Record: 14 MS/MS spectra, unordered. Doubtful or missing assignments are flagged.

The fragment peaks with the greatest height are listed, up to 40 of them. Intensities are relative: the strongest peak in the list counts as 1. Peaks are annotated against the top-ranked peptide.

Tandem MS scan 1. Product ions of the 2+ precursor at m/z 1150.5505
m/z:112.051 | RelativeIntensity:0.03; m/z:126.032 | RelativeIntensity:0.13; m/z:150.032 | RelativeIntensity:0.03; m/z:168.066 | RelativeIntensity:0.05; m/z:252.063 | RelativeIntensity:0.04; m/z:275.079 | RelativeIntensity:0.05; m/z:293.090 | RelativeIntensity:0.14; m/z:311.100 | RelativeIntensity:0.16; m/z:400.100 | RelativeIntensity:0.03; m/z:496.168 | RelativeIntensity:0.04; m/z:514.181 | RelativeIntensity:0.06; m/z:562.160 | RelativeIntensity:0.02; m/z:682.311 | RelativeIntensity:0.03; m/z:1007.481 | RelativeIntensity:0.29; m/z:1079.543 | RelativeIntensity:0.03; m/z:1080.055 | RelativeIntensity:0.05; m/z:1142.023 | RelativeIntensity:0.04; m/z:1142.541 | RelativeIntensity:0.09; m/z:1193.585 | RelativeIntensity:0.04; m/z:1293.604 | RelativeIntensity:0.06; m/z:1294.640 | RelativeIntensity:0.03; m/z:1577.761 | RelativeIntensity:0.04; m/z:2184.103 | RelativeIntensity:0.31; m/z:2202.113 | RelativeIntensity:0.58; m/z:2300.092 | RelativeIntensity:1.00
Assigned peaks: y6 at 682.311, y9 +PVE at 1007.481, y11 +SV at 1193.585, y14 +QQQ at 1577.761, b11 at 1293.604, precursor-NH3²⁺ at 1142.023, precursor at 2300.092
Putative IDs:
- KTS(+79.97)VNLQQQSVPVEGESYAR (40%)
- KT(+79.97)SVNLQQQSVPVEGESYAR (20%)
- other (40%)
Positional isomers that this scan does not fully resolve.

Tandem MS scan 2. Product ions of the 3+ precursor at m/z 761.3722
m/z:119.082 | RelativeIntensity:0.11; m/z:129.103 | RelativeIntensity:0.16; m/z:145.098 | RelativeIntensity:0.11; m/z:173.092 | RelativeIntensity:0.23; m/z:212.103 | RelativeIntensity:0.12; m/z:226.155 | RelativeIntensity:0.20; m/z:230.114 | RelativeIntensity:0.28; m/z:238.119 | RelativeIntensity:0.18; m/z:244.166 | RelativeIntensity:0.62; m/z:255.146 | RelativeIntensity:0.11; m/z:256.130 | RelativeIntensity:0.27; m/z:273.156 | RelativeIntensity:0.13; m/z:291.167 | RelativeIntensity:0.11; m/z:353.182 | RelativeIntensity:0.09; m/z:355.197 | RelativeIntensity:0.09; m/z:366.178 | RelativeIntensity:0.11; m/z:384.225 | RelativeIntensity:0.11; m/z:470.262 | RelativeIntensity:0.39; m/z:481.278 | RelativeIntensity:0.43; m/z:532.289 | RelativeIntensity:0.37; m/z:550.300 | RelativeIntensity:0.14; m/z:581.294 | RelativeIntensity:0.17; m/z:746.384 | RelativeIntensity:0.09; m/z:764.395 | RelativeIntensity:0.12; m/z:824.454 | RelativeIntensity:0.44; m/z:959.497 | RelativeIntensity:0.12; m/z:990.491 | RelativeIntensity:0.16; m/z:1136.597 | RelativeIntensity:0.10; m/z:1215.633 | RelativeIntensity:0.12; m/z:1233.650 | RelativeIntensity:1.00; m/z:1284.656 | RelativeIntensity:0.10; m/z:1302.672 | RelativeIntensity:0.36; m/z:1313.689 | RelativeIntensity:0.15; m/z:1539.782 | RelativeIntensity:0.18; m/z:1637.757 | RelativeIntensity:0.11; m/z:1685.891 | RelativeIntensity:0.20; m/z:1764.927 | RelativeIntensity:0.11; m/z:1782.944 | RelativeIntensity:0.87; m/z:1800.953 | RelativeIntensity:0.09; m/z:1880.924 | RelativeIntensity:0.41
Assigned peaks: y2 +PK at 244.166, y4 +PE at 470.262, y7 +PKE at 824.454, y10 +PSQ at 1136.597, y11 +P at 1233.650, y17 at 1880.924, b2 +AT at 173.092, y1-H2O at 129.103, y2-H2O at 226.155, y3-H2O at 355.197, y5-H2O at 581.294, y11-H2O at 1215.633, y12-H3PO4 at 1302.672, y16-H3PO4 at 1685.891, y17-H3PO4 at 1782.944, b3-H2O at 256.130, a2 at 145.098, internal TQ-H2O at 212.103, internal TQ at 230.114, internal PPAS at 353.182, internal PASK at 384.225, internal PPASK at 481.278
Putative IDs:
- ATTQPPASKS(+79.97)PPSQPKEPEPK (85%)
- ATTQPPAS(+79.97)KSPPSQPKEPEPK (5%)
Positional isomers that this scan does not fully resolve.
Precursor error: -1.9 ppm
Source protein: GYF domain-containing protein (A0A913YUP2)
Protein positions: 336-356
Taxon: Exaiptasia diaphana

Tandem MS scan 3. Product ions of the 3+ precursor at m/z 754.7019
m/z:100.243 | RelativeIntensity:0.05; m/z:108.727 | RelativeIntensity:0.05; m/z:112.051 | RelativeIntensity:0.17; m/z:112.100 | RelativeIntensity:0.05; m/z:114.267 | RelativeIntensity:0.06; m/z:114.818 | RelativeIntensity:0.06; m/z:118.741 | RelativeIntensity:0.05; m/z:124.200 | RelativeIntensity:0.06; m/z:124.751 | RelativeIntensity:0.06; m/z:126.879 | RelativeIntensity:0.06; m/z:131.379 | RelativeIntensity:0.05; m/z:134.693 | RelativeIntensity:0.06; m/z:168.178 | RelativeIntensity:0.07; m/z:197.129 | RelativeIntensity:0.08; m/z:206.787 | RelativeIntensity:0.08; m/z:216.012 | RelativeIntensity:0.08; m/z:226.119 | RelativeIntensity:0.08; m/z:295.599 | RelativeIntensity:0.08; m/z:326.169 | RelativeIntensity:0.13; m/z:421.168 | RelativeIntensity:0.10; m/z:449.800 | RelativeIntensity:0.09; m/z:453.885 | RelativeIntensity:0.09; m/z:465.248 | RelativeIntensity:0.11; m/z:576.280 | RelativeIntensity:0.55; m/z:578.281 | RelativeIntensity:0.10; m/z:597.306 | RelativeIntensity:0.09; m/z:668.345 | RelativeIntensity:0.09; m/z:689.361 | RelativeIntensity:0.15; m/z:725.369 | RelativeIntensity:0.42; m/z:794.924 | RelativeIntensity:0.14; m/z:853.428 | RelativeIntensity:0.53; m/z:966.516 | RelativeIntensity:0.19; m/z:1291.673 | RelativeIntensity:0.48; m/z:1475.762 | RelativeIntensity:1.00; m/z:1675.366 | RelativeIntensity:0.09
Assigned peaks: y5 at 597.306, y6 +A at 668.345, y7 +G at 725.369, y9 +GA at 853.428, y10 +I at 966.516, y13 +PLD at 1291.673, y15 +PS at 1475.762, y16²⁺ +L at 794.924, b6-H3PO4 at 576.280, b7-H3PO4 at 689.361, a2 at 197.129, internal PQ at 226.119, internal PLD at 326.169
Putative IDs:
- (-17.03)-QLGS(+79.97)PQLPSPLDIGAGAGEVHR (90%)
Precursor error: -0.1 ppm
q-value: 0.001
Source protein: E3 ubiquitin-protein ligase UNKL (A0A913X8F1)
Protein positions: 574-595
Taxon: Exaiptasia diaphana

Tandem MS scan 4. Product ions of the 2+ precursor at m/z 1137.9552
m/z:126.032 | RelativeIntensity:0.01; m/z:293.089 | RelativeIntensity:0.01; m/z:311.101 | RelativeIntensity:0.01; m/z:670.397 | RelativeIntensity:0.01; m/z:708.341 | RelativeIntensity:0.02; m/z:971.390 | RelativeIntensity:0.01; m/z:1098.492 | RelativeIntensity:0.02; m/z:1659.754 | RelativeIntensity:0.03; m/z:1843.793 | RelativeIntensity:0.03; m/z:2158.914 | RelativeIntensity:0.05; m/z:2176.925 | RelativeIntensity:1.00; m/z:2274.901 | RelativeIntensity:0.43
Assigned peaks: y5 at 670.397, y12²⁺ at 708.341, y14 +ED at 1659.754, y16²⁺ +S(+79.97)D at 971.390, y16-H3PO4 at 1843.793, precursor at 2274.901
Putative IDs:
- AFDS(+79.97)DEDEEAESAEPIRER (60%)
- other (40%)

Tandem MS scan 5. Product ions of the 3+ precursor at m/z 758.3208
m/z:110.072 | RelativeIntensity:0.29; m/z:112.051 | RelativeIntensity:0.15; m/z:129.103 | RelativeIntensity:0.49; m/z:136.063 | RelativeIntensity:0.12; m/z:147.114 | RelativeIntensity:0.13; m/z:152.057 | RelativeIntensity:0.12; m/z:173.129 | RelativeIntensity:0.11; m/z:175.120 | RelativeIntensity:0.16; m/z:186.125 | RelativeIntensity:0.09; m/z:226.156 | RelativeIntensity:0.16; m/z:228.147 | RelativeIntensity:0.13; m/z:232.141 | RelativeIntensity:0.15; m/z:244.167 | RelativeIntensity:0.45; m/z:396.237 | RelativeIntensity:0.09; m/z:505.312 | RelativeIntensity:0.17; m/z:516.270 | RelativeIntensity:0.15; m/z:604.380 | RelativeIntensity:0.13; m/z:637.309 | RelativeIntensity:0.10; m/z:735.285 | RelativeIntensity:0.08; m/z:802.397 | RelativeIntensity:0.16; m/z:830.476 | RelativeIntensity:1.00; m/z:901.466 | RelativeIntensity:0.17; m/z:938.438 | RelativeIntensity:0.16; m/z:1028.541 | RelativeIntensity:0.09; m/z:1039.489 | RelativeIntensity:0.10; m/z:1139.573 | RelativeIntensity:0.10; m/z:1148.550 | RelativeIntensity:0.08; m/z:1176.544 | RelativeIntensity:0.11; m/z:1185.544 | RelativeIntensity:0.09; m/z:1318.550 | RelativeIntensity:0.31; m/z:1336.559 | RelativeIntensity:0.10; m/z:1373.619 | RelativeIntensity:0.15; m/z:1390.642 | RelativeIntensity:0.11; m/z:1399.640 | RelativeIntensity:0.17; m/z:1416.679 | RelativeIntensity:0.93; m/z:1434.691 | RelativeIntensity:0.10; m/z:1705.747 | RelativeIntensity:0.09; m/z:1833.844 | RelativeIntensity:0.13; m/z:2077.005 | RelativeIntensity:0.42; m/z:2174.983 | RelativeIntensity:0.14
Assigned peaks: y1 +K at 147.114, y2 +P at 244.167, y7 at 802.397, y8 +V at 901.466, y10 +TH at 1139.573, b2 +RA at 228.147, y1-H2O at 129.103, y2-H2O at 226.156, b4-H3PO4 at 396.237, b7-H3PO4 at 735.285, H immonium at 110.072
Putative IDs:
- RAS(+79.97)VGS(+79.97)DVSDTHVDEEGKPK (80%)
- RAS(+79.97)VGSDVS(+79.97)DTHVDEEGKPK (5%)
- other (15%)
Positional isomers that this scan does not fully resolve.
Source protein: Uncharacterized protein (A0A913XAP5)
Protein positions: 845-864
Taxon: Exaiptasia diaphana

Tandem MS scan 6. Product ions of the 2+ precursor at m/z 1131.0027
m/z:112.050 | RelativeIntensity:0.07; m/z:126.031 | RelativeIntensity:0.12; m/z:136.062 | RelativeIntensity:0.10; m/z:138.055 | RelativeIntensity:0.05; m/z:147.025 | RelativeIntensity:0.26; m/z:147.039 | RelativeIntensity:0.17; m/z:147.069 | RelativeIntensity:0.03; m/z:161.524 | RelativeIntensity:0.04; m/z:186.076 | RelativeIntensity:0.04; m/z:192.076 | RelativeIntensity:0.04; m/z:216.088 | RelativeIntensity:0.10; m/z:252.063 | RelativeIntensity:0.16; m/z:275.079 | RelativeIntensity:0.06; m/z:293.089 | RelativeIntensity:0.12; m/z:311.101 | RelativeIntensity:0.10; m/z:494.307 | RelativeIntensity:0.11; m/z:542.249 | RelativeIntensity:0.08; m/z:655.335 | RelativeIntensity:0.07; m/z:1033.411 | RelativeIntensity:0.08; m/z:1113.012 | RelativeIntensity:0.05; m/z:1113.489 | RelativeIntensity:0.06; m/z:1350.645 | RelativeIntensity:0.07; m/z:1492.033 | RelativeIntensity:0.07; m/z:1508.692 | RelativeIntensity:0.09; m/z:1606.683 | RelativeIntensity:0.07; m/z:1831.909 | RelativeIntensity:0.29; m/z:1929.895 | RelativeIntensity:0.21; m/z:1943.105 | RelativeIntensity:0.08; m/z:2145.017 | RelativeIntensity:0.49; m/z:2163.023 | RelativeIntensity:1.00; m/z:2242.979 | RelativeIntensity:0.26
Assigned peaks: y4 at 494.307, y15 at 1606.683, y18 +PIL at 1929.895, b5 at 542.249, b6 +L at 655.335, y13-H3PO4 at 1350.645, y15-H3PO4 at 1508.692, y18-H3PO4 at 1831.909
Putative IDs:
- ESDPILGTDGS(+79.97)GDDEKAPLHK (70%)
- ESDPILGT(+79.97)DGSGDDEKAPLHK (20%)
Positional isomers that this scan does not fully resolve.
Source protein: Sodium/calcium exchanger membrane region domain-containing protein (A0A913XSM6)
Protein positions: 330-350
Taxon: Exaiptasia diaphana

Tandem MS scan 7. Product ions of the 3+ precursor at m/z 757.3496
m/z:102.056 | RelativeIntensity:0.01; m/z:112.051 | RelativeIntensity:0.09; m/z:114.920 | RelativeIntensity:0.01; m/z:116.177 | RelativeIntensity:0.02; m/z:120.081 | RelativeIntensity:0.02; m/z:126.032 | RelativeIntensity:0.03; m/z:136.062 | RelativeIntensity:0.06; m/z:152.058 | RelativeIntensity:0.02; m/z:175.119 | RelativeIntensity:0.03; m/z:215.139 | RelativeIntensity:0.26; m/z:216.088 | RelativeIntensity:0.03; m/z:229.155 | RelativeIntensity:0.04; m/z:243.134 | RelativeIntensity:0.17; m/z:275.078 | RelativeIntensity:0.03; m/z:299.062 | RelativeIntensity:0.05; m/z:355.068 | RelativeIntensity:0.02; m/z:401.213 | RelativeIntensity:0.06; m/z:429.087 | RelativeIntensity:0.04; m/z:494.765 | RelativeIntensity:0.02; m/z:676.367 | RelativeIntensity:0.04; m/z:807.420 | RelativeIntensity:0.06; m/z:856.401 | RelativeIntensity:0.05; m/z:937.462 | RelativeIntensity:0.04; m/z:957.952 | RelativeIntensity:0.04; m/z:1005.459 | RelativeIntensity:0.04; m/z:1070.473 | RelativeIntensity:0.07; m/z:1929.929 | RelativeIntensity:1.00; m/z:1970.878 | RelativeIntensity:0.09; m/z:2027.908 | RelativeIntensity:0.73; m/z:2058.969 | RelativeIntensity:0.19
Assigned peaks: y1 +R at 175.119, y3 +PE at 401.213, y14²⁺ at 856.401, y17 +GSD at 1970.878, y18 +G at 2027.908, b2 +LE at 243.134, y12-H3PO4²⁺ at 676.367, y14-H3PO4²⁺ at 807.420, y18-H3PO4 at 1929.929, y18-H2O²⁺ at 1005.459, y19-H3PO4 at 2058.969, y19-NH3²⁺ at 1070.473, a2 at 215.139, E immonium at 102.056, F immonium at 120.081
Putative IDs:
- LEGGSDFDLSILDRSPS(+79.97)PER (45%)
- LEGGSDFDLSILDRS(+79.97)PSPER (40%)
- LEGGSDFDLS(+79.97)ILDRSPSPER (5%)
Positional isomers that this scan does not fully resolve.

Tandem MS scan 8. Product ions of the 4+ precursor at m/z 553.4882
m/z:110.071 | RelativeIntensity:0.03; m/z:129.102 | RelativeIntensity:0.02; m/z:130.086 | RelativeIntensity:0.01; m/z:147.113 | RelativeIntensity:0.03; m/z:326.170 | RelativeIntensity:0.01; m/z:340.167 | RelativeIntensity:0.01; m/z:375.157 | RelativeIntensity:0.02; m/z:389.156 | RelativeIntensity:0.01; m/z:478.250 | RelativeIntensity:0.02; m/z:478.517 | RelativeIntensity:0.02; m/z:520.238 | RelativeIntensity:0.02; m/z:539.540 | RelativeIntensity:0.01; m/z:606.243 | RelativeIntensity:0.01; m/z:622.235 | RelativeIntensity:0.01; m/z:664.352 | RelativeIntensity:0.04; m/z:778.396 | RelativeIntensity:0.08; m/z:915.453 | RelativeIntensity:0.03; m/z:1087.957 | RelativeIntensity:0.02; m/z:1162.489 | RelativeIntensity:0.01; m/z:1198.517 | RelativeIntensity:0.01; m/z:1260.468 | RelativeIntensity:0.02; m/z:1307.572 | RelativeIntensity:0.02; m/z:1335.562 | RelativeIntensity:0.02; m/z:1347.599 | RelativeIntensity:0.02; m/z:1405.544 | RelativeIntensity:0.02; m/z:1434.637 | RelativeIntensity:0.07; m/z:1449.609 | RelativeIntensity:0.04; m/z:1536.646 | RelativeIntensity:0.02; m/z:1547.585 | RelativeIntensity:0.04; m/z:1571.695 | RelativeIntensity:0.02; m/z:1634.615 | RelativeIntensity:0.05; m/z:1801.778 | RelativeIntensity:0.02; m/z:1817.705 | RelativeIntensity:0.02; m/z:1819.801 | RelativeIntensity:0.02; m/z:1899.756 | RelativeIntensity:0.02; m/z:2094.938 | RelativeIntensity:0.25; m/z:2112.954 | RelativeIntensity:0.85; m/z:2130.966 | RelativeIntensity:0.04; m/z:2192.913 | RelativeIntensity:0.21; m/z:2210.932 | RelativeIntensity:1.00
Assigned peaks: y1 +K at 147.113, y4 +TTE at 478.250, y6 +SV at 664.352, y7 +N at 778.396, y8 +H at 915.453, y12 at 1347.599, y13 +S at 1434.637, y14 +H at 1571.695, b7²⁺ at 389.156, b13³⁺ at 478.517, b14 +N at 1547.585, b15 +S at 1634.615, y1-H2O at 129.102, y1-NH3 at 130.086, b6-H2O at 622.235, b7-H3PO4²⁺ at 340.167, b12-H3PO4 at 1198.517, b13-H3PO4 at 1335.562, b14-H3PO4 at 1449.609, b15-H3PO4 at 1536.646, b17-NH3 at 1817.705, precursor at 2210.932, H immonium at 110.071
Putative IDs:
- RAS(+79.97)TGSHSDETSHNSVTTEK (55%)
- RAST(+79.97)GSHSDETSHNSVTTEK (25%)
- RASTGS(+79.97)HSDETSHNSVTTEK (10%)
Positional isomers that this scan does not fully resolve.
Source protein: Rho GTPase-activating protein 32-like (A0A913Y6I9)
Protein positions: 851-870
Taxon: Exaiptasia diaphana

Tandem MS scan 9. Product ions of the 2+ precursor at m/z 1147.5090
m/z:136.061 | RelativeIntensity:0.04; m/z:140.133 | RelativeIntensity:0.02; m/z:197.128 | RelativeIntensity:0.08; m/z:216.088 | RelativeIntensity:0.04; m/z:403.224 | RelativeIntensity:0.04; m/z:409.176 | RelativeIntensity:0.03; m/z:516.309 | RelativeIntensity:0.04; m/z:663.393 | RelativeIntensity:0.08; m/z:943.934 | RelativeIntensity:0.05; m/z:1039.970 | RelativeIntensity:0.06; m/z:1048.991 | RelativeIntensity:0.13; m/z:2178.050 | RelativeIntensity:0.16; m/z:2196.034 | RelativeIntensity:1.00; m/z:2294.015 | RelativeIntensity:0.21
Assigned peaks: y4 at 403.224, y5 +L at 516.309, y6 +F at 663.393, b2 +VP at 197.128, y17-H3PO4²⁺ at 943.934, y19-H3PO4²⁺ at 1048.991, precursor at 2294.015
Putative IDs:
- VPLSDSLS(+79.97)DDETEYFLNAAK (30%)
- VPLSDS(+79.97)LSDDETEYFLNAAK (25%)
- VPLS(+79.97)DSLSDDETEYFLNAAK (20%)
- VPLSDSLSDDET(+79.97)EYFLNAAK (15%)
Positional isomers that this scan does not fully resolve.
Source protein: Uncharacterized protein (A0A913XFY6)
Protein positions: 111-130
Taxon: Exaiptasia diaphana

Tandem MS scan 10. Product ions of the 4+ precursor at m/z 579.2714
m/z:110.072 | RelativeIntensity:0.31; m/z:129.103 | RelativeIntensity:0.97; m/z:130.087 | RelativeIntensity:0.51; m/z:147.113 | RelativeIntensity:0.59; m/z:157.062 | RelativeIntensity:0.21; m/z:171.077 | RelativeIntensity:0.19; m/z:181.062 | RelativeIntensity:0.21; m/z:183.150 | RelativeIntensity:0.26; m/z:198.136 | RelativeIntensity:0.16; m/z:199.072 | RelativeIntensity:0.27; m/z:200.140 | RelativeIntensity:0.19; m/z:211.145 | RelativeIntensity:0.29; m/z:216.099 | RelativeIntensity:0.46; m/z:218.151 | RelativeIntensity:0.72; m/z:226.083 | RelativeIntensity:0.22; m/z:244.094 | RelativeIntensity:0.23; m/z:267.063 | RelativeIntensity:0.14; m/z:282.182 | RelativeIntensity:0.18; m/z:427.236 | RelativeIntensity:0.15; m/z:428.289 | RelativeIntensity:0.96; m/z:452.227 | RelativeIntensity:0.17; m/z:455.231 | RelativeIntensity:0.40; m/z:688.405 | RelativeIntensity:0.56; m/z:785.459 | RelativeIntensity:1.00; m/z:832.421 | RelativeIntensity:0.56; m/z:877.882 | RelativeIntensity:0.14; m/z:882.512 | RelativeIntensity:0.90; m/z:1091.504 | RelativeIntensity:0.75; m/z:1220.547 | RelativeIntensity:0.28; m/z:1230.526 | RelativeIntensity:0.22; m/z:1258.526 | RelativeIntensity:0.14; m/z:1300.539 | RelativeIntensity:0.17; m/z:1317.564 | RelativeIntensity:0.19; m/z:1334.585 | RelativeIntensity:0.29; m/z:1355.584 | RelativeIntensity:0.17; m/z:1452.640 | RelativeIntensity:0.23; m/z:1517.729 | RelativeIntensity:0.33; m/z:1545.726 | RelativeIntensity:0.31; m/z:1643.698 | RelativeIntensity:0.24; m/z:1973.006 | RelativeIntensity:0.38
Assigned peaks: y1 +K at 147.113, y2 +A at 218.151, y4 +PL at 428.289, y6 +PY at 688.405, y7 +P at 785.459, y8 +P at 882.512, b2 +NE at 244.094, y1-H2O at 129.103, y1-NH3 at 130.087, y2-H2O at 200.140, y18-H3PO4 at 1973.006, y19-H2O²⁺ at 1091.504, b2-H2O at 226.083, b12-H3PO4 at 1334.585, a2 at 216.099, internal PL-CO at 183.150, internal PL at 211.145, internal PLA at 282.182, internal PPPY at 455.231, H immonium at 110.072
Putative IDs:
- NEGSDSRHPERS(+79.97)PPPYPLAK (45%)
- NEGS(+79.97)DSRHPERSPPPYPLAK (25%)
- NEGSDS(+79.97)RHPERSPPPYPLAK (20%)
Positional isomers that this scan does not fully resolve.
Source protein: Uncharacterized protein (A0A913YBI3)
Protein positions: 903-922
Taxon: Exaiptasia diaphana

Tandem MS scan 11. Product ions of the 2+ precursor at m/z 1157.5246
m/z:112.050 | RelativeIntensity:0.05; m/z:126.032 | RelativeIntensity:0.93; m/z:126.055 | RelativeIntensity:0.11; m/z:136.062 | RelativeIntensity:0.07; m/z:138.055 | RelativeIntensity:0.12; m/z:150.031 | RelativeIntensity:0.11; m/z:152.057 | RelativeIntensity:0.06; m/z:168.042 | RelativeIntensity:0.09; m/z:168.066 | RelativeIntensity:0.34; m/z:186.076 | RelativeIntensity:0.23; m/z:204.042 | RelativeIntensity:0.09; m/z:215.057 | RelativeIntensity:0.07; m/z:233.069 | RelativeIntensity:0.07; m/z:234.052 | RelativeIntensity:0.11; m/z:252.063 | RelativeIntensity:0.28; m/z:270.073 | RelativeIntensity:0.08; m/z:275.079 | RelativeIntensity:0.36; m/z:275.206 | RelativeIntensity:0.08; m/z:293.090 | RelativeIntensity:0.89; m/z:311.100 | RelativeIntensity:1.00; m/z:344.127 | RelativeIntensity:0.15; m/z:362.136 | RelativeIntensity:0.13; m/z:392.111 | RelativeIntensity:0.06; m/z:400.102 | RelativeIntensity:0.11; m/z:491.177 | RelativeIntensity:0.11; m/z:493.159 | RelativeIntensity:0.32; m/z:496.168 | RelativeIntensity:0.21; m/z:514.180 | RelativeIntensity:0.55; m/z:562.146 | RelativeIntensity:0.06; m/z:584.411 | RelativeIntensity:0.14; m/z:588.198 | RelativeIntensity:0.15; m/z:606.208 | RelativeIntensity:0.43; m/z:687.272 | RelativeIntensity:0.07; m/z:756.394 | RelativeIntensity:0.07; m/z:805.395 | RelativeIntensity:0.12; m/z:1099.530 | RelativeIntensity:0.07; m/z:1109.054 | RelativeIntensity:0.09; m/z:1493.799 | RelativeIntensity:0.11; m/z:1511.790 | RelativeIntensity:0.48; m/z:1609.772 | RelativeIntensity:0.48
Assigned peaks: y2 +KK at 275.206, y5 +PVI at 584.411, y14 at 1609.772, y14²⁺ at 805.395, b3 +(+42.01)-ATM(+15.99) at 362.136, b4 +E at 491.177, b5 +D at 606.208, y14-H3PO4 at 1511.790, y14-H3PO4²⁺ at 756.394, b3-H2O at 344.127, b5-H2O at 588.198, b6-H2O at 687.272, internal M(+15.99)ED at 392.111, internal TM(+15.99)ED at 493.159
Putative IDs:
- (+42.01)-ATM(+15.99)EDVPLDTSTS(+79.97)DEPVIKK (50%)
- (+42.01)-ATM(+15.99)EDVPLDTS(+79.97)TSDEPVIKK (15%)
- (+42.01)-ATM(+15.99)EDVPLDTST(+79.97)SDEPVIKK (10%)
- (+42.01)-ATM(+15.99)EDVPLDT(+79.97)STSDEPVIKK (10%)
Positional isomers that this scan does not fully resolve.
Source protein: Aminopeptidase (A0A913XDB9)
Protein positions: 2-21
Taxon: Exaiptasia diaphana

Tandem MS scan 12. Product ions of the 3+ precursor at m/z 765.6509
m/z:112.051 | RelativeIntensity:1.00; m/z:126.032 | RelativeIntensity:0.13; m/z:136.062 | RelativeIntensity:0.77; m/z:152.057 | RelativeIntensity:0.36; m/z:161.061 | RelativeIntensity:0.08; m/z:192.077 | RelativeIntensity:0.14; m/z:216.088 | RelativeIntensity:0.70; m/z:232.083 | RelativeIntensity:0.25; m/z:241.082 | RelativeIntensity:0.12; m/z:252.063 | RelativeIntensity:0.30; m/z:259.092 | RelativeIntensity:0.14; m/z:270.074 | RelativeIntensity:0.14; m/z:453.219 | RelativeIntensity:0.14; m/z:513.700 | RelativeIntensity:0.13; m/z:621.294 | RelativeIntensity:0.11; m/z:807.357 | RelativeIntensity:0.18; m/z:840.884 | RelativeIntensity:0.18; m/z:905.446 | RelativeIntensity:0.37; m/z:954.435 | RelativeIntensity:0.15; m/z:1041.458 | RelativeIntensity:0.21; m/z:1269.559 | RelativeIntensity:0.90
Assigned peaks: y5 at 621.294, y6 +W at 807.357, y7 +F at 954.435, y8 +S at 1041.458, y10 +PM at 1269.559, b8²⁺ at 513.700
Putative IDs:
- RSS(+79.97)DDQKEPMSFWSETER (45%)
- RS(+79.97)SDDQKEPMSFWSETER (45%)
Positional isomers that this scan does not fully resolve.
Source protein: Suppressor of forked domain-containing protein (A0A913XHF7)
Protein positions: 12-29
Taxon: Exaiptasia diaphana

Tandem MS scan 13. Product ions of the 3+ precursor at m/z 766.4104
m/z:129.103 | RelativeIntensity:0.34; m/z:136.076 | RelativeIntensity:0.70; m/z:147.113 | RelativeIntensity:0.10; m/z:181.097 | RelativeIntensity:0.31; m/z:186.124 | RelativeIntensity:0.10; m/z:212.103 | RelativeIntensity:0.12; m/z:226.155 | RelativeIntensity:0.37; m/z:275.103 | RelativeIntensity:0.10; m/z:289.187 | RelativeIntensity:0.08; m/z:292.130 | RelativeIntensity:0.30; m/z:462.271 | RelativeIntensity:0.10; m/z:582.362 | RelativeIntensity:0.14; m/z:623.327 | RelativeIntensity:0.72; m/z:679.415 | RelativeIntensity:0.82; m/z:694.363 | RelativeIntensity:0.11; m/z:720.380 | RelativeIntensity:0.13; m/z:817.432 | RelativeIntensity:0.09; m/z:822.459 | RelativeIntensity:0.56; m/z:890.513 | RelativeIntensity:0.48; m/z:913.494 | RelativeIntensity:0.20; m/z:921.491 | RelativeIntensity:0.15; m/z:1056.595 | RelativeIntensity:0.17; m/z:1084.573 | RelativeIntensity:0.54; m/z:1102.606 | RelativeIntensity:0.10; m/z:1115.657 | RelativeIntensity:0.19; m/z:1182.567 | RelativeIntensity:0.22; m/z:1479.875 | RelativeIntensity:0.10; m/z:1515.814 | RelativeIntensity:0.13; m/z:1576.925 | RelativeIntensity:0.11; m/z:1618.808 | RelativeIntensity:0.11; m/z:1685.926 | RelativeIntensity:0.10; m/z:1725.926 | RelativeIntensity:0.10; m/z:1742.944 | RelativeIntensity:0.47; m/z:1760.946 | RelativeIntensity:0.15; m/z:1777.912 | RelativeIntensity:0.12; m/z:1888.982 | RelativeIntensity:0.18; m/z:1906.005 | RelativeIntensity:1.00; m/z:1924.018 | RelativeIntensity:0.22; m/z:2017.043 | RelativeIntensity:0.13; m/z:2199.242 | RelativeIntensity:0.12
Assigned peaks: y1 +K at 147.113, y3 +AA at 289.187, y6 +PPV at 582.362, y7 +P at 679.415, y9 +PN at 890.513, y11 +PK at 1115.657, y15 at 1479.875, y16 +P at 1576.925, b11 at 1182.567, b15 at 1618.808, y1-H2O at 129.103, y17-H2O at 1725.926, b6-H3PO4 at 623.327, b7-H3PO4 at 720.380, b8-H3PO4 at 817.432, a2 at 186.124, internal PPPVA at 462.271
Putative IDs:
- NVSRPS(+79.97)PPPVAPKPNPPPVAAK (70%)
- NVS(+79.97)RPSPPPVAPKPNPPPVAAK (20%)
Positional isomers that this scan does not fully resolve.
Source protein: PDZ domain-containing protein (A0A913YDA3)
Protein positions: 1391-1412
Taxon: Exaiptasia diaphana

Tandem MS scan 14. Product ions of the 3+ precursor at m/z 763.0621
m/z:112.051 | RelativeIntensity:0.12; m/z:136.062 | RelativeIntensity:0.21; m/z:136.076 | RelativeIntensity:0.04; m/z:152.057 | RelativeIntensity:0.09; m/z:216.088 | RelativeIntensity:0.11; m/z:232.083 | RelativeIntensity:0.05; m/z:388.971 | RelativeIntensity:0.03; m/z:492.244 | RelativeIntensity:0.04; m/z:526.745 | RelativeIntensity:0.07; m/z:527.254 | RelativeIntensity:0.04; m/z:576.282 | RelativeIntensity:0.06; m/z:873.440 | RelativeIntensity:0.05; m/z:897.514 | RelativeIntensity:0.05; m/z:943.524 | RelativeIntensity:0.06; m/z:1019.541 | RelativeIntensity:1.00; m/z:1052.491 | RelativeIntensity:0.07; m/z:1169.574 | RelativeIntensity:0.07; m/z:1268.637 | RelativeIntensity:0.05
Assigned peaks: y9 at 1019.541, b9²⁺ at 492.244, b11 +SV at 1169.574, b12 +V at 1268.637, b10-H2O at 1052.491, b10-H2O²⁺ at 526.745, b11-H2O²⁺ at 576.282, Y immonium at 136.076
Putative IDs:
- ASRPS(+79.97)PPPISVVPPLSSLYDK (45%)
- AS(+79.97)RPSPPPISVVPPLSSLYDK (10%)
- other (45%)
Positional isomers that this scan does not fully resolve.

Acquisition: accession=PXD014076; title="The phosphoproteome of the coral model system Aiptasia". Sample: Exaiptasia diaphana. Digest: trypsin. Fragment peaks have been charge-reduced to 1+ wherever their charge could be determined.